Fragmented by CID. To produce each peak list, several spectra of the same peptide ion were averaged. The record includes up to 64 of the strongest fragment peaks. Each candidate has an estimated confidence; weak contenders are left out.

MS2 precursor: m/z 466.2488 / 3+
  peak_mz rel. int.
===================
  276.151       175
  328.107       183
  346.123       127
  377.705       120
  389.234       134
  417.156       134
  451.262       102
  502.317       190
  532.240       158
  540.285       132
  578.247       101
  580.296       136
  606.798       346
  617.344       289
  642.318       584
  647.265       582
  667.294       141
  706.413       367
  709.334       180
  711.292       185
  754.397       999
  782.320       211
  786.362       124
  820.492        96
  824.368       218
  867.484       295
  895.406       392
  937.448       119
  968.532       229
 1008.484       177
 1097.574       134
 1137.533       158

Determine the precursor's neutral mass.
By the relation M = (m/z − 1.00728) × 3, M is 1395.725 Da.

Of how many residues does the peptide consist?
Number of residues: 12.

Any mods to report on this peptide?
No.

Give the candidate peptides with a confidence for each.
LADETIHDLLEK (0.99)

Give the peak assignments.
276.151 is y2 +EK | 389.234 is y3 +L | 502.317 is y4 +L | 617.344 is y5 +D | 754.397 is y6 +H | 377.705 is y6(2+) | 867.484 is y7 +I | 968.532 is y8 +T | 1097.574 is y9 +E | 606.798 is y10(2+) +D | 642.318 is y11(2+) +A | 895.406 is b8 | 1008.484 is b9 +L | 540.285 is y9-18(2+) | 328.107 is int. DET-18 | 346.123 is int. DET | 417.156 is int. ADET

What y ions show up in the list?
y2, y3, y4, y5, y6, y7, y8, y9, y10 and y11.

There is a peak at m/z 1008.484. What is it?
m/z 1008.484: b9, the first 9 residues (LADETIHDL), charge 1+.

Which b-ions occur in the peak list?
b8 and b9.